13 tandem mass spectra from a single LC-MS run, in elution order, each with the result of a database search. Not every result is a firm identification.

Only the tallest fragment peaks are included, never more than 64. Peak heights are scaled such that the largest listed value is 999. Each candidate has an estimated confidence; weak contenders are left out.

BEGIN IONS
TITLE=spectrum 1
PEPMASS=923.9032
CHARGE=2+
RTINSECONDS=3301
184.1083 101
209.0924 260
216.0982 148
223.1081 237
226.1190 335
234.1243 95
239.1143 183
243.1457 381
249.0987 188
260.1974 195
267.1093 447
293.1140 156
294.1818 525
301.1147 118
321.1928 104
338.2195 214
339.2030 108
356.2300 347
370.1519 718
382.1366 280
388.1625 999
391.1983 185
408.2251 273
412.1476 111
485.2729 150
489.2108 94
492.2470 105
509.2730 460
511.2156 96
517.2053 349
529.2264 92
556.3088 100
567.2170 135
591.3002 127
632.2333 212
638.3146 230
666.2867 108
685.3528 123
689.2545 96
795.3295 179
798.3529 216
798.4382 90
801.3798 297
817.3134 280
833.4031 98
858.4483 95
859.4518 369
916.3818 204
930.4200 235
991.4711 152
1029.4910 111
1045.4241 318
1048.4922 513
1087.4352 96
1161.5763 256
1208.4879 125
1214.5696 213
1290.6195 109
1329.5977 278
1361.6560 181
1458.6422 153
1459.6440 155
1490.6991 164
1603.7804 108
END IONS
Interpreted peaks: y2 +FK (294.1818), y3 +N (408.2251), y4 +T (509.2730), y5 +E (638.3146), y6 +Y (801.3798), y7 +E (930.4200), y8 +V (1029.4910), y10 +GQ (1214.5696), y11 +N(deam) (1329.5977), y12 +E (1458.6422), y13^2+ +H (798.3529), b3 +SYH (388.1625), b4 +E (517.2053), b5 +N(deam) (632.2333), b6 +G (689.2545), b7 +Q (817.3134), b8 +V (916.3818), b9 +E (1045.4241), b10 +Y (1208.4879), y3-NH3 (391.1983), y4-NH3 (492.2470), b3-H2O (370.1519), a2 (223.1081), a4 (489.2108), int(TN) (216.0982), int(HE-CO) (239.1143), int(HE-H2O) (249.0987), int(HE) (267.1093), int(EY) (293.1140), int(N(deam)GQ) (301.1147), int(HEN(deam)) (382.1366), y12 M+1 (1459.6440)
Top candidate: SYHEN(deam)GQVEYETNFK at M+1
ID confidence: strong
Explained intensity: 61% | Bond coverage: 12 of 14

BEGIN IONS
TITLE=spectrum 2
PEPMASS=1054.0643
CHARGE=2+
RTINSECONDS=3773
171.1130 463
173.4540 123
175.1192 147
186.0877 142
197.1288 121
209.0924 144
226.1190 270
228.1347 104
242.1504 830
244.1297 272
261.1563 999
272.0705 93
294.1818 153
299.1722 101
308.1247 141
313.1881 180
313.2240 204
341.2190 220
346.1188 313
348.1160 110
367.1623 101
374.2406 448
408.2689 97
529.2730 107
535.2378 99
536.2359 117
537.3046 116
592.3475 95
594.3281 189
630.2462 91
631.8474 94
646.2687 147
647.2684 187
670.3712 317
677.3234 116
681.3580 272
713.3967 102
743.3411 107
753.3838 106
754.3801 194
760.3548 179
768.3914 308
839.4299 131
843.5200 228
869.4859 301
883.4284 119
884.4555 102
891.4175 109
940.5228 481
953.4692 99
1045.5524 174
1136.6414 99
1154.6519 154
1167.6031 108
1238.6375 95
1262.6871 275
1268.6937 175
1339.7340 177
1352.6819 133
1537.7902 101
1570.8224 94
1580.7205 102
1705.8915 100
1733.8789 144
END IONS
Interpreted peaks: y2 +NK (261.1563), y3 +I (374.2406), y4 +Y (537.3046), y5 +G (594.3281), y6 +S (681.3580), y7 +S (768.3914), y8 +A (839.4299), y9 +N (953.4692), y11 +IT (1167.6031), y12 +A (1238.6375), y13 +N (1352.6819), b2 +GL (171.1130), b3 +A (242.1504), b4 +V (341.2190), b9 (869.4859), b10 +A (940.5228), b12 +IT (1154.6519), b13 +N (1268.6937), b14 +A (1339.7340), b14^2+ (670.3712), b17 +SSG (1570.8224), b18 +Y (1733.8789), y2-NH3 (244.1297), b12-H2O (1136.6414), a4 (313.2240), a18 (1705.8915), precursor-NH3^2+ (1045.5524), int(NA) (186.0877), int(IN) (228.1347), int(NAI) (299.1722), int(SGY) (308.1247)
Top candidate: GLAVASNK(me)NAITNASSGYINK
ID confidence: strong
Explained intensity: 62% | Bond coverage: 14 of 20 | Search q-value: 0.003

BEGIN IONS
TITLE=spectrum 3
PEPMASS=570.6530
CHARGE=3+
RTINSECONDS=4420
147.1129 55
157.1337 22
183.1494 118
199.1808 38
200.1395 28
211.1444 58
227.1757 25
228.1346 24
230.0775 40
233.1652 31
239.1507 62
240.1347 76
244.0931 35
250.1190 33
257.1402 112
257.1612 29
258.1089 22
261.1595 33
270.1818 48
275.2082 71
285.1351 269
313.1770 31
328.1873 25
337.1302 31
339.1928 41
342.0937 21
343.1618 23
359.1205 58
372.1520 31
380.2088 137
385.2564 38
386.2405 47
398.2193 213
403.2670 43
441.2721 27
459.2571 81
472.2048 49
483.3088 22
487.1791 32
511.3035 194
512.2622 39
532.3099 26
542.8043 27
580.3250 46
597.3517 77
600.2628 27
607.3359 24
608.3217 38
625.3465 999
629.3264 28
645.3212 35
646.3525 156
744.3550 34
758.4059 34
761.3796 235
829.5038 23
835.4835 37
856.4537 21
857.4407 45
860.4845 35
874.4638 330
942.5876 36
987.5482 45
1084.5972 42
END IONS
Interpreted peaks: y1 +K (147.1129), y2 +K (275.2082), y3 +Q (403.2670), y4 +E (532.3099), y5 +N (646.3525), y6 +D (761.3796), y7 +I (874.4638), y8 +L (987.5482), y9 +P (1084.5972), y9^2+ (542.8043), b2 +HF (285.1351), b3 +I (398.2193), b4 +L (511.3035), b5 +N (625.3465), b5^2+ (313.1770), b7 +PL (835.4835), y3-H2O (385.2564), y3-NH3 (386.2405), y5-NH3 (629.3264), y6-NH3 (744.3550), y7-H2O (856.4537), y7-NH3 (857.4407), b3-H2O (380.2088), b5-H2O (607.3359), b5-NH3 (608.3217), a2 (257.1402), a4 (483.3088), a5 (597.3517), int(PL-CO) (183.1494), int(IL-CO) (199.1808), int(LN-CO) (200.1395), int(PL) (211.1444), int(IL) (227.1757), int(LN) (228.1346), int(DN) (230.0775), int(FI-CO) (233.1652), int(NE) (244.0931), int(QK) (257.1612), int(EQ) (258.1089), int(FI) (261.1595), int(IDN) (343.1618), int(DNE) (359.1205), int(NEQ) (372.1520), int(IDNE) (472.2048), int(DNEQ) (487.1791)
Top candidate: HFILNPLIDNEQKK at M+1
ID confidence: very strong
Explained intensity: 85% | Bond coverage: 12 of 13 | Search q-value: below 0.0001

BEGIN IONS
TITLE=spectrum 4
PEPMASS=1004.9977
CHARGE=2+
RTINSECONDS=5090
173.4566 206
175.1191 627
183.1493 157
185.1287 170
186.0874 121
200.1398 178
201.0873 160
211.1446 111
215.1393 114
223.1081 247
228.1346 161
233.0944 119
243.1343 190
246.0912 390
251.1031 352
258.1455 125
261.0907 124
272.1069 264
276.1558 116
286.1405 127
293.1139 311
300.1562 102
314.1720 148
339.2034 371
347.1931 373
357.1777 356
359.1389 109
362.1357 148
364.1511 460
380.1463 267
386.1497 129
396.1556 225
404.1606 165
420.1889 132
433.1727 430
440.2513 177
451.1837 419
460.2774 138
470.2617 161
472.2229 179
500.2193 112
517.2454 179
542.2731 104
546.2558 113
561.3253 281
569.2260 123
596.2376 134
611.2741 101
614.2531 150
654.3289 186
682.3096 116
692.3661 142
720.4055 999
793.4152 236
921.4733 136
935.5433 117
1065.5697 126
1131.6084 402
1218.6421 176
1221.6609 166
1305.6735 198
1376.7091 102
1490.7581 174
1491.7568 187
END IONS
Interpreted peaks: y2 +EK (276.1558), y3 +A (347.1931), y4 +I (460.2774), y5 +T (561.3253), y6 +M (692.3661), y7 +T (793.4152), y8 +Q (921.4733), y10 +PI (1131.6084), y11 +S (1218.6421), y12 +S (1305.6735), y13 +A (1376.7091), y14 +N (1490.7581), b4 (404.1606), b5 +I (517.2454), y2-H2O (258.1455), b3-H2O (272.1069), b4-H2O (386.1497), b5-NH3 (500.2193), int(IAE) (314.1720), int(PIQ) (339.2034), int(PIQT) (440.2513), y14 M+1 (1491.7568)
Top candidate: GTMNINASSPIQTMTIAEK at M+2
ID confidence: strong
Close rivals: GTMNIN(deam)ASSPIQTMTIAEK at M+1, very weak
The 1 Da shift has two readings: isotope or deamidation.
Explained intensity: 32% | Bond coverage: 13 of 18 | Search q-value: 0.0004

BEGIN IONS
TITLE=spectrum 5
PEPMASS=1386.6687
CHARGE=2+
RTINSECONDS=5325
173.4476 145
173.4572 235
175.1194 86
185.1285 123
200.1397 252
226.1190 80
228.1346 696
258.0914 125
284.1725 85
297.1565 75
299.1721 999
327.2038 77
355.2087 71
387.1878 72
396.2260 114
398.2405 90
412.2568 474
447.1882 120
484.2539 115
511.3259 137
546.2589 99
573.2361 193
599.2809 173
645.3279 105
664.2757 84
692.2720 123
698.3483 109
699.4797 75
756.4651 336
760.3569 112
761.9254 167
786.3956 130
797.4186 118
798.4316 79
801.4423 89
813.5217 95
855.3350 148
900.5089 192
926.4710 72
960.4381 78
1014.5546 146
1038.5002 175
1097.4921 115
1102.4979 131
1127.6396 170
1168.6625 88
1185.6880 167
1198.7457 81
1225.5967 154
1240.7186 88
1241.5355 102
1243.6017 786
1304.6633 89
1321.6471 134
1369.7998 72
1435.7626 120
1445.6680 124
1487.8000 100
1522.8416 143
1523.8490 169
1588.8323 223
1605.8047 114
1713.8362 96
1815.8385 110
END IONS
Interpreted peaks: y2 +HK (284.1725), y3 +A (355.2087), y4 +E (484.2539), y5 +D (599.2809), y6 +V (698.3483), y7 +V (797.4186), y8 +E (926.4710), y11 +PGY (1243.6017), y13 +SD (1445.6680), y16 +PC(cam)I (1815.8385), b2 +NI (228.1346), b3 +A (299.1721), b4 +L (412.2568), b5 +V (511.3259), b8 +TDA (798.4316), y11-H2O (1225.5967), a2 (200.1397), int(IA) (185.1285), int(PC(cam)) (258.0914), int(VTDA) (387.1878), int(PGYE) (447.1882), int(PGYEV) (546.2589), int(PC(cam)ISD) (573.2361), int(PGYEVV) (645.3279)
Top candidate: NIALVTDAGTPC(cam)ISDPGYEVVDEAHK at M+1
ID confidence: very strong
Explained intensity: 52% | Bond coverage: 15 of 25 | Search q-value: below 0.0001

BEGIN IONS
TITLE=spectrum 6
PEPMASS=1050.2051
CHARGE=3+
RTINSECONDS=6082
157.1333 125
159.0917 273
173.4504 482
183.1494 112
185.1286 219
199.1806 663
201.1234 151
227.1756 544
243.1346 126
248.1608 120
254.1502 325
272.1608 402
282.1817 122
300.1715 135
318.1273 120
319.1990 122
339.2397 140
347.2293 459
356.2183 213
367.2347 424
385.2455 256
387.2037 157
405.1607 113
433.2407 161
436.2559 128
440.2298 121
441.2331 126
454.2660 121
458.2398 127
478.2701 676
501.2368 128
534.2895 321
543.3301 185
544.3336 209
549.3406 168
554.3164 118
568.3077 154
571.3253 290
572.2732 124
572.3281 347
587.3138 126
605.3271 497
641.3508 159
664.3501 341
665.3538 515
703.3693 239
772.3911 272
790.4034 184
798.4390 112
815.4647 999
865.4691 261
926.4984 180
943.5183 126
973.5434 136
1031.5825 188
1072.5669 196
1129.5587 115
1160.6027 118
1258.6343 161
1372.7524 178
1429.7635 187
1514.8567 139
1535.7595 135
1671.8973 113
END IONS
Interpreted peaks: y2 +TK (248.1608), y3 +A (319.1990), y4 +N (433.2407), y5 +T (534.2895), y6 +A (605.3271), y8 +PI (815.4647), y9 +Q (943.5183), y10 +E (1072.5669), y12 +GE (1258.6343), b2 +LL (227.1756), b3 +E (356.2183), b10 (1160.6027), b12 +IV (1372.7524), b13 +G (1429.7635), b15 +IE (1671.8973), y6-H2O (587.3138), y8-NH3 (798.4390), y9-NH3 (926.4984), a2 (199.1806), int(PIA) (282.1817), int(PIATNA) (568.3077)
Top candidate: LLEFGLSEDRIVGIEAM(ox)GEEQPIATNATK at M+1
ID confidence: very strong
Explained intensity: 36% | Bond coverage: 15 of 28 | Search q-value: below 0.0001

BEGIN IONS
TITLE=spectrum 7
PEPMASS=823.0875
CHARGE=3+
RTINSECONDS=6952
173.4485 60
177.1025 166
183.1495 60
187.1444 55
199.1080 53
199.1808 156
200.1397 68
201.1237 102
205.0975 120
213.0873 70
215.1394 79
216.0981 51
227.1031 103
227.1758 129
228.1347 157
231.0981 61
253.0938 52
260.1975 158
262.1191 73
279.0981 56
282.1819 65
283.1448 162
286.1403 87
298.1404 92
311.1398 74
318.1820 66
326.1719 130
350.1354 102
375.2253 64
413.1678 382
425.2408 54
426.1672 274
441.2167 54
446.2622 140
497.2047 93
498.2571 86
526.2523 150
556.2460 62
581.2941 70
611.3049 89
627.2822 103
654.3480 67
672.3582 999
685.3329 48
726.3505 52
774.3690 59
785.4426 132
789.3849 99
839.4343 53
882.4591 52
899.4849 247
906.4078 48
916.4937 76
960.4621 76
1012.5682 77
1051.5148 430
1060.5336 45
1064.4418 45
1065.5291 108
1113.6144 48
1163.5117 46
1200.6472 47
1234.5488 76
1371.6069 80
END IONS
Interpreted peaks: y2 +LK (260.1975), y3 +D (375.2253), y4 +A (446.2622), y6 +PE (672.3582), y7 +I (785.4426), y8 +N (899.4849), y9 +L (1012.5682), y10 +T (1113.6144), y11 +S (1200.6472), b2 +GF (205.0975), b3 +I (318.1820), y6-H2O (654.3480), y8-NH3 (882.4591), b8-NH3 (906.4078), a2 (177.1025), int(PEA) (298.1404), int(PEAD) (413.1678), int(PEADL) (526.2523)
Top candidate: GFINFNTELTESTLNIPEADLK at M+1
ID confidence: strong
Explained intensity: 42% | Bond coverage: 11 of 21 | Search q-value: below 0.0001

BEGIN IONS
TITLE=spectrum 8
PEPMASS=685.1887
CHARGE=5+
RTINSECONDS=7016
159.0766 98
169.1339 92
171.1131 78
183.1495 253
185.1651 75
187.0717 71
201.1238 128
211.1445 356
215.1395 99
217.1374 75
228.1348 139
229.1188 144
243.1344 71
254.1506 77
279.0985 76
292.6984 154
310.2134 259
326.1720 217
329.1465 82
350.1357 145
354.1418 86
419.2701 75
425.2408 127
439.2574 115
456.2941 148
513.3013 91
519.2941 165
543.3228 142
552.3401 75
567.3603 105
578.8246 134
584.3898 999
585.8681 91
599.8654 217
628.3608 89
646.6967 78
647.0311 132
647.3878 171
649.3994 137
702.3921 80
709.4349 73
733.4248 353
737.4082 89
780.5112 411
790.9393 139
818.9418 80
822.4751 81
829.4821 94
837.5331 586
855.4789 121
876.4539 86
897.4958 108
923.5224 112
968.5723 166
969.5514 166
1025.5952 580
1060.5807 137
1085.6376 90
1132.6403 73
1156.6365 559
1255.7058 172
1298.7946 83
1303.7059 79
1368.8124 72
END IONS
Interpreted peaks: y5 (584.3898), y5^2+ (292.6984), y7 +PV (780.5112), y8 +G (837.5331), y8^2+ (419.2701), y9 +M (968.5723), y10 +G (1025.5952), y10^2+ (513.3013), y11 +M (1156.6365), y11^2+ (578.8246), y12 +V (1255.7058), y12^2+ (628.3608), y14^2+ +PL (733.4248), y15^2+ +D (790.9393), y18^2+ +GGV (897.4958), y26^3+ (855.4789), b4 (519.2941), b5 +K (647.3878), b9 (1085.6376), b9^2+ (543.3228), b10^2+ +I (599.8654), b11^2+ +V (649.3994), y5-NH3 (567.3603), int(TG) (159.0766), int(VA) (171.1131), int(PL-CO) (183.1495), int(VE-CO) (201.1238), int(PL) (211.1445), int(EI-CO) (215.1395), int(NL) (228.1348), int(VE) (229.1188), int(EI) (243.1344), int(GPV) (254.1506), int(PLV) (310.2134), int(DPL) (326.1720), int(GGVD) (329.1465), int(VDPL) (425.2408), int(PLVE) (439.2574), int(PLVEI) (552.3401)
Top candidate: KYNLKPLVEIVATGTGGVDPLVMGMGPVPAIRK at M+1
ID confidence: very strong
Explained intensity: 77% | Bond coverage: 16 of 32 | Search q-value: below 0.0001

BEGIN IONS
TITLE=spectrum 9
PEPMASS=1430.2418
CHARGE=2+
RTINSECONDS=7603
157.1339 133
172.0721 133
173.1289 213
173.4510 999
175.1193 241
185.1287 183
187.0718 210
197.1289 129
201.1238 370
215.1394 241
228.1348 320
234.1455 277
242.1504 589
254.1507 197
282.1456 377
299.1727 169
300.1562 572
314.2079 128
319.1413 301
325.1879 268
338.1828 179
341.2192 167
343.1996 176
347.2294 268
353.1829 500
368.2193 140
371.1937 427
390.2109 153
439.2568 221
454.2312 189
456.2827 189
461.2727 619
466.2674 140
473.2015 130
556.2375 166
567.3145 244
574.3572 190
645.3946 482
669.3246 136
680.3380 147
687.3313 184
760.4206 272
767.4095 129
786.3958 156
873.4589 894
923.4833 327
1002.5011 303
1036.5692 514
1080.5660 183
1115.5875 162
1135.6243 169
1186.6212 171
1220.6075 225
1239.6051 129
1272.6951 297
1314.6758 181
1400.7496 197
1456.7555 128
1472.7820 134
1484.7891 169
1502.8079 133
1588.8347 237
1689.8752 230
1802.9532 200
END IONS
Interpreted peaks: y2 +SK (234.1455), y3 +L (347.2294), y4 +N (461.2727), y5 +I (574.3572), y6 +A (645.3946), y7 +D (760.4206), y8 +Y (923.4833), y9 +L (1036.5692), y11 +HV (1272.6951), y13 +GA (1400.7496), y15 +ST (1588.8347), y16 +T (1689.8752), y17 +L (1802.9532), y21^2+ (1080.5660), b2 +EG (187.0718), b3 +L (300.1562), b4 +A (371.1937), y14-NH3 (1484.7891), b3-H2O (282.1456), b4-H2O (353.1829), b5-H2O (466.2674), b6-H2O (567.3145), a4 (343.1996), int(LA-CO) (157.1339), int(LS-CO) (173.1289), int(LA) (185.1287), int(LT-H2O) (197.1289), int(LS) (201.1238), int(LT) (215.1394), int(IN) (228.1348), int(GLA) (242.1504), int(AIN) (299.1727), int(INL) (341.2192)
Top candidate: EGLALTN(deam)GTQALTSTGAHVLYDAINLSK
ID confidence: strong
Explained intensity: 58% | Bond coverage: 17 of 27

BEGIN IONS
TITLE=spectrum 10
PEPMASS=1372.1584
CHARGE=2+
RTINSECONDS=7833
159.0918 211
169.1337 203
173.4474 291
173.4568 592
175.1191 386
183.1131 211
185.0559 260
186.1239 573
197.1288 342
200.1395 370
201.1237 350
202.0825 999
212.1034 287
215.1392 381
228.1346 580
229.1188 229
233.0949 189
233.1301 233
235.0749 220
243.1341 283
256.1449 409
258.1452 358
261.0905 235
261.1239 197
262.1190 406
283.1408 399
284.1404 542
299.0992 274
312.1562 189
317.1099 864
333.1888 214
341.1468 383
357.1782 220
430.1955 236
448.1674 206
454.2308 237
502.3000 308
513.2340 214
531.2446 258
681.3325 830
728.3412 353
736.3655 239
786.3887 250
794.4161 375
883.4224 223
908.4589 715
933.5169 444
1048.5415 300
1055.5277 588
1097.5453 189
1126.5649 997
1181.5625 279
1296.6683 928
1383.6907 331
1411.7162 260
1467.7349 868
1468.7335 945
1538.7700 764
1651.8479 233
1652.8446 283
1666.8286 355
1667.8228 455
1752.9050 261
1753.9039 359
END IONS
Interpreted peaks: y1 +R (175.1191), y3 +TG (333.1888), y7 (681.3325), y8 +L (794.4161), y9 +N (908.4589), y10 +F (1055.5277), y11 +A (1126.5649), y13 +GI (1296.6683), y15 +GN(deam) (1468.7335), y17 +LA (1652.8446), y18 +T (1753.9039), b2 +NS (202.0825), b3 +D (317.1099), b4 +I (430.1955), b5 +T (531.2446), b2-NH3 (185.0559), b3-H2O (299.0992), b5-H2O (513.2340), int(LGG) (228.1346), int(LAGN(deam)) (357.1782)
Top candidate: NSDITSSGDITLAGN(deam)GIAFNLGGSFTGR
ID confidence: very weak
Close rivals: NSDITSSGDITLAGNGIAFNLGGSFTGR at M+1, very weak
The 1 Da shift has two readings: isotope or deamidation.

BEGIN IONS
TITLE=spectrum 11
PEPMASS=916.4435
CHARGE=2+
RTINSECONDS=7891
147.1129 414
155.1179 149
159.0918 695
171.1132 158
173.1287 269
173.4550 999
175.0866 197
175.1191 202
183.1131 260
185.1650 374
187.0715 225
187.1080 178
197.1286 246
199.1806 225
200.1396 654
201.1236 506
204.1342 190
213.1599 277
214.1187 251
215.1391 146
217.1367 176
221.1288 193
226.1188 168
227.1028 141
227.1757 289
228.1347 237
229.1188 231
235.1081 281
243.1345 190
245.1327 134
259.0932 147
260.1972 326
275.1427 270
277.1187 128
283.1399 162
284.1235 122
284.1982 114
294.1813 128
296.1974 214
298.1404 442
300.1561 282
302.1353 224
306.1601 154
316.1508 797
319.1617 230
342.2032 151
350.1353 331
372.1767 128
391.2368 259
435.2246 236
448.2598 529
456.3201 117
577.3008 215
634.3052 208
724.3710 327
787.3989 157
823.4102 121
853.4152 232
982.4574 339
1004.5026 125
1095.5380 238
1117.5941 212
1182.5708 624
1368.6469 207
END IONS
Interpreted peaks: y1 +K (147.1129), y2 +L (260.1972), y3 +M (391.2368), y4 +G (448.2598), y5 +E (577.3008), y6 +F (724.3710), y7 +E (853.4152), y8 +E (982.4574), y9 +L (1095.5380), y10 +S (1182.5708), y11 +W (1368.6469), b2 +IS (201.1236), b3 +D (316.1508), b2-H2O (183.1131), b3-H2O (298.1404), a2 (173.1287), int(SDF) (350.1353), int(LEE) (372.1767), imm W (159.0918)
Top candidate: ISDFWSLEEFEGMLK at M+1
ID confidence: strong
Explained intensity: 42% | Bond coverage: 13 of 14 | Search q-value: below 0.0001

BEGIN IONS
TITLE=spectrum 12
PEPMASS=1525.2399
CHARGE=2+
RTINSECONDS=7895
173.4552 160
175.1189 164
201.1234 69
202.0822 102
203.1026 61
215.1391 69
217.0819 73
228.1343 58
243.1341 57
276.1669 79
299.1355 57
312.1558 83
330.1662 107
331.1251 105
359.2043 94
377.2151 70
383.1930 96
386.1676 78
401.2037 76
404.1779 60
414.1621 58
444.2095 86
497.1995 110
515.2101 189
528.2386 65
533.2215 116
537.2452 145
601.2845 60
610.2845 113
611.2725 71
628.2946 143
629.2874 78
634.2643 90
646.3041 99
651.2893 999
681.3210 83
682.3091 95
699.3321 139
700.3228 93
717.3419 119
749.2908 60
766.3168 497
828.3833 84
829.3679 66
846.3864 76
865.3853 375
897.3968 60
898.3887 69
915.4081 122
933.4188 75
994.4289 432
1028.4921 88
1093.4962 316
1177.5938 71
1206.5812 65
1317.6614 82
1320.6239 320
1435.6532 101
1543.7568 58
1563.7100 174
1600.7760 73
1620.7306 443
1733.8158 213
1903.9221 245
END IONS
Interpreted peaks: y1 +R (175.1189), y2 +T (276.1669), y3 +T (377.2151), y4 +C(cam) (537.2452), y5 +N (651.2893), y6 +D (766.3168), y7 +V (865.3853), y8 +E (994.4289), y9 +V (1093.4962), y10 +I (1206.5812), y11 +N (1320.6239), y12 +D (1435.6532), y14 +GA (1563.7100), y15 +G (1620.7306), y16 +L (1733.8158), y18 +GL (1903.9221), b2 +TT (203.1026), b4 +NS (404.1779), b5 +E (533.2215), b6 +L (646.3041), b7 +A (717.3419), b8 +E (846.3864), b9 +S (933.4188), y3-H2O (359.2043), y5-NH3 (634.2643), y6-NH3 (749.2908), b3-H2O (299.1355), b4-H2O (386.1676), b5-H2O (515.2101), b6-H2O (628.2946), b7-H2O (699.3321), b7-NH3 (700.3228), b9-H2O (915.4081), b10-H2O (1028.4921), int(SL) (201.1234), int(NS) (202.0822), int(EL-CO) (215.1391), int(SE) (217.0819), int(NI) (228.1343), int(EL) (243.1341), int(SEL-H2O) (312.1558), int(SEL) (330.1662), int(NSE) (331.1251), int(SELA) (401.2037), int(NSEL) (444.2095)
Top candidate: TTNSELAESLVGLLGGADNIVEVDNC(cam)TTR at M+1
ID confidence: very strong
Explained intensity: 82% | Bond coverage: 23 of 28 | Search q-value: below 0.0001

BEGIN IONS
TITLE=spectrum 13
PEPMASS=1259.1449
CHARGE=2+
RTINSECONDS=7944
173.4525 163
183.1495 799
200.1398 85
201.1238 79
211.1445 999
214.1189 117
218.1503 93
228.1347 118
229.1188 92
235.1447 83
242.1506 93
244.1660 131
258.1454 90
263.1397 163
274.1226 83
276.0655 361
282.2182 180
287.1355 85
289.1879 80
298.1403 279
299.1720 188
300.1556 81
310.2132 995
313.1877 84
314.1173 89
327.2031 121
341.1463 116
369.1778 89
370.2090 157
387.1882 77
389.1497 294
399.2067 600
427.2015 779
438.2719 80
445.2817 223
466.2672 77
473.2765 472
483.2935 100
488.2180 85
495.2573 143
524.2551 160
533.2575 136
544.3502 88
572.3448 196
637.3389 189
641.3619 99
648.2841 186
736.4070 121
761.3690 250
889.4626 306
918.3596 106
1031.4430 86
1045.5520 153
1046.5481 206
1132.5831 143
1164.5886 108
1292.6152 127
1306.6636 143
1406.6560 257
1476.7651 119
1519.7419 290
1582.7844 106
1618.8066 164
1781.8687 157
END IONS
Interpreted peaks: y4 (533.2575), y5 +D (648.2841), y6 +L (761.3690), y7 +K (889.4626), y9 +GV (1045.5520), y10 +S (1132.5831), y11 +C(cam) (1292.6152), y12 +N (1406.6560), y13 +L (1519.7419), y14 +V (1618.8066), y15 +Y (1781.8687), b3 +C(pyrocam)LG (314.1173), b4 +I (427.2015), b5 +P (524.2551), b6 +L (637.3389), b7 +V (736.4070), y2-H2O (258.1454), y3-NH3 (387.1882), a4 (399.2067), int(PLV) (310.2132), int(VLN) (327.2031), int(PLVY) (473.2765), int(PLVYV) (572.3448)
Top candidate: C(pyrocam)LGIPLVYVLNC(cam)SGVKLDEQEK
ID confidence: moderate

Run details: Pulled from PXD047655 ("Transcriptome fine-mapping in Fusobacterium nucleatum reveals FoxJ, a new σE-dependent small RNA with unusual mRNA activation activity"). This one is from Fusobacterium nucleatum subsp. nucleatum ATCC 23726. The study maps transcript 5' and 3' ends in Fusobacterium nucleatum and characterises FoxJ, a sigma E-dependent small RNA. Proteomics compared cells overexpressing FoxJ from a plasmid with empty-plasmid controls, by analysis of an excised SDS gel band and by label-free total proteome analysis. The peptides come from proteins digested with trypsin. Measured on Orbitrap Fusion (HCD).